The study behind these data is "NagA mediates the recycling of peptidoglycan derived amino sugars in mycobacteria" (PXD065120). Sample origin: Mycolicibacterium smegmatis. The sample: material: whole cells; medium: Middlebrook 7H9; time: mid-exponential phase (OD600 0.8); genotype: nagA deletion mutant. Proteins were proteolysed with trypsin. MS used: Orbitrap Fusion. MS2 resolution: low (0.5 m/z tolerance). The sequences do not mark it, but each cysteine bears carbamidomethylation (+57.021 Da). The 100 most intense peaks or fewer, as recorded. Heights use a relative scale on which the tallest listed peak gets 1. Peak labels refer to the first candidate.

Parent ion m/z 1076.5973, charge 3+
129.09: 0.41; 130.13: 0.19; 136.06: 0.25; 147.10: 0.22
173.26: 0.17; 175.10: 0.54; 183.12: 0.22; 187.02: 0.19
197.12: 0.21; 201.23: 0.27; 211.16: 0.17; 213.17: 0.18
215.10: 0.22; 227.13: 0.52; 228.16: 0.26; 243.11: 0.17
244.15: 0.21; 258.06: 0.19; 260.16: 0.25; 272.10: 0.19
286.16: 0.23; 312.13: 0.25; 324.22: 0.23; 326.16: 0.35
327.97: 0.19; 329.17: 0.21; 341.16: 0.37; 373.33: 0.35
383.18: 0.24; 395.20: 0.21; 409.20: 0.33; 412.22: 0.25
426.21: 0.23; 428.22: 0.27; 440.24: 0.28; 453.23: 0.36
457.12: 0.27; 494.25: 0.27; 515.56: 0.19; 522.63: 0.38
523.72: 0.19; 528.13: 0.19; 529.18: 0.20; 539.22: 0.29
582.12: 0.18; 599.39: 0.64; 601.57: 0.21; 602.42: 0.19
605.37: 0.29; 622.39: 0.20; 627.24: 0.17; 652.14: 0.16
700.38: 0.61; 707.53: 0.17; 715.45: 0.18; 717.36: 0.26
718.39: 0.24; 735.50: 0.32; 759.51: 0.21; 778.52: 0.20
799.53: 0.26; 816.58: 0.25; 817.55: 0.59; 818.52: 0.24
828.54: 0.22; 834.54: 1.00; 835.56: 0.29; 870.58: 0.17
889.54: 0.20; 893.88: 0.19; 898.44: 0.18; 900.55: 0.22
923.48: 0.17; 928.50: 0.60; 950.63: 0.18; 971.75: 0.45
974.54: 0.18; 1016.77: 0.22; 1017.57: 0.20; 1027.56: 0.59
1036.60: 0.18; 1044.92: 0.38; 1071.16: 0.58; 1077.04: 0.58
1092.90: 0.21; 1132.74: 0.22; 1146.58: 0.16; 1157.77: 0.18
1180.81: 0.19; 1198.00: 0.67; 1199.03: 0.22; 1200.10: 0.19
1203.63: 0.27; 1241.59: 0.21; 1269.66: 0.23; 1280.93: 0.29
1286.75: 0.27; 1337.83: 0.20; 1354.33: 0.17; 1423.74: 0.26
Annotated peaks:
147.10: y1 +K
260.16: y2 +L
373.33: y3 +L
817.55: y7
971.75: y18 2+
1092.90: y20 2+ +IE
1198.00: y22 2+ +PI
341.16: b3 +QVL
428.22: b4 +S
622.39: b6 +HG
735.50: b7 +L
834.54: b8 +V
1157.77: b11 +PII
1286.75: b12 +E
129.09: y1-H2O
599.39: y5-H2O
799.53: y7-H2O
211.16: b2-NH3
324.22: b3-NH3
605.37: b6-NH3
816.58: b8-H2O
1016.77: y9 or a10
818.52: y7 isotope
835.56: b8 isotope
Top candidate: QVLSHGLVPIIEPEVTISIADKAEAEDLLK (0.99)
PTMs: none
Calculated monoisotopic mass: 3226.7701 Da
Explained intensity: 30%
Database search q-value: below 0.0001
From protein: Fructose-bisphosphate aldolase class 1 (MSMEG_3507, A0QY23)
Organism: Mycolicibacterium smegmatis
Neutral mass: 3226.770 Da
Order not fixed by the main ion series: Q1-L3, H5-G6, P9-I10, P13-A23, E24-D27